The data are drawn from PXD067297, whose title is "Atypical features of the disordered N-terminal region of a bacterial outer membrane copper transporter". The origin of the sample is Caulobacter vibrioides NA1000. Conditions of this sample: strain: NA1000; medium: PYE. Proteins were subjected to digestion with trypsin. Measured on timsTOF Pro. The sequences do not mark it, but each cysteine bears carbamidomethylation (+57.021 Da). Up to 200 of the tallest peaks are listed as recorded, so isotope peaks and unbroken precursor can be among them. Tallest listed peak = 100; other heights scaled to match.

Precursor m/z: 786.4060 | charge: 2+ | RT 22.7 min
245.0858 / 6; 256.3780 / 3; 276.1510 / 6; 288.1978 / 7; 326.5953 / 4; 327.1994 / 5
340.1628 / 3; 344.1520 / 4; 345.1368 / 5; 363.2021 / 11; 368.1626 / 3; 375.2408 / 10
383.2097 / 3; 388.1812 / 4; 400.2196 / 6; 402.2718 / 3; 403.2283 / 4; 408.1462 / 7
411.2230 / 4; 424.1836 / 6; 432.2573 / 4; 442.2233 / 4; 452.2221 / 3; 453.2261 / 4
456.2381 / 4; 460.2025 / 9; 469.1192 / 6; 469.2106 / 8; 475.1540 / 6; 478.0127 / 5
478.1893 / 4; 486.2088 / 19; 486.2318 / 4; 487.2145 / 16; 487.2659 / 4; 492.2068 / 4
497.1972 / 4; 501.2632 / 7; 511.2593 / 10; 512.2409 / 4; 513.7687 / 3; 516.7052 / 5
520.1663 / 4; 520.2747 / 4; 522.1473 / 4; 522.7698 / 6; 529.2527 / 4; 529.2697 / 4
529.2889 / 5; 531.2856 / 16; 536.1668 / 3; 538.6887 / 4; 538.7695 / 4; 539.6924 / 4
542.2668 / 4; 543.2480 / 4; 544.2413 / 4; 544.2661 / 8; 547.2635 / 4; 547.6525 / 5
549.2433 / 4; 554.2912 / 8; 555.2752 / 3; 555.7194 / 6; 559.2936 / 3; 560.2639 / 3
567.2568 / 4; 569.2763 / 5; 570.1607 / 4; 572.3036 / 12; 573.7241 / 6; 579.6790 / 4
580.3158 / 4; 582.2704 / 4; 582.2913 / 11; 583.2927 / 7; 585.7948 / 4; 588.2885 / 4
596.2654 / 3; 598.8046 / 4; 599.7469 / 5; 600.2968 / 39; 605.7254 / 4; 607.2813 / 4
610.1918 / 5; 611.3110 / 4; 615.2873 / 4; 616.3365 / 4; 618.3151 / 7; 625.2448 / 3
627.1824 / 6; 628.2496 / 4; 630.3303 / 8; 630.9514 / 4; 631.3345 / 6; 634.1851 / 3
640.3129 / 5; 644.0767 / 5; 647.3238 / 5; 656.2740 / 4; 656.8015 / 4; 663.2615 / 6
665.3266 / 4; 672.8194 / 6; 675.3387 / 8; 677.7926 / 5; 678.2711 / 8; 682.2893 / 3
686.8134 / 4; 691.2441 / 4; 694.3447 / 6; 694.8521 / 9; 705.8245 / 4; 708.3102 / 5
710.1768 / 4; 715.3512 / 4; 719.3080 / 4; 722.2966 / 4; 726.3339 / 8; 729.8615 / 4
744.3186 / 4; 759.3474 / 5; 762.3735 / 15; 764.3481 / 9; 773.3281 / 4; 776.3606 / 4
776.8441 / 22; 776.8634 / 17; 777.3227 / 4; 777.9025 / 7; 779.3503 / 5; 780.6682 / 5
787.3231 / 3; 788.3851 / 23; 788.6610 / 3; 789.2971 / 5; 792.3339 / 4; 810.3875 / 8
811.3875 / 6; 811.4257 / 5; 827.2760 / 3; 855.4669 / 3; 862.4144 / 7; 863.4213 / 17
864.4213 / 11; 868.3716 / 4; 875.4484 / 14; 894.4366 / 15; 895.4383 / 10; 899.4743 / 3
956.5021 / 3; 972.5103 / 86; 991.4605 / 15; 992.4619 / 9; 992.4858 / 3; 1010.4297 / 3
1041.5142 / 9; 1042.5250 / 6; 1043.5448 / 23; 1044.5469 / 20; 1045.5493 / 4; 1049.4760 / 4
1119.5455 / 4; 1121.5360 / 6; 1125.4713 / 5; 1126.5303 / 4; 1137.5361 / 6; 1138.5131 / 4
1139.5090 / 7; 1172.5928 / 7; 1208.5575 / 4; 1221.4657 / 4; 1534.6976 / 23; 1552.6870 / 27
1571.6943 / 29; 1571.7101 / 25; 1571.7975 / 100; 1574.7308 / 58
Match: IAAGSEAPLSGSPASTR, probability 99%
Modified residues: none | Calculated mass: 1570.7951 Da | Cleavages seen: 11 of 16 | Protein: Polyisoprenylphosphate hexose-1-phosphotransferase hfsE (hfsE, A0A0H3CAU6)
Interpreted peaks:
m/z 345.1368: internal-AGSE
m/z 363.2021: y3
m/z 400.2196: b5
m/z 411.2230: internal-EAPL
m/z 501.2632: a6
m/z 511.2593: b6-H2O
m/z 513.7687: y11-NH3(2+)
m/z 529.2527: b6
m/z 531.2856: y5
m/z 572.3036: a7
m/z 582.2913: b7-H2O
m/z 583.2927: b7-H2O 13C
m/z 600.2968: b7
m/z 618.3151: y6
m/z 675.3387: y7
m/z 694.3447: y15(2+)
m/z 694.8521: y15(2+) 13C
m/z 729.8615: y16(2+)
m/z 762.3735: y8
m/z 777.9025: precursor-NH3(2+)
m/z 875.4484: y9
m/z 972.5103: y10
m/z 1041.5142: b12
m/z 1042.5250: b12 13C
m/z 1043.5448: y11
m/z 1044.5469: y11 13C
m/z 1045.5493: y11 13C2
m/z 1172.5928: y12
m/z 1571.7975: precursor
Probably mixed in: TFTTQETMANAGAAR [z=2] - y6 559.2936, y7 630.3303, y9 862.4144, y10 991.4605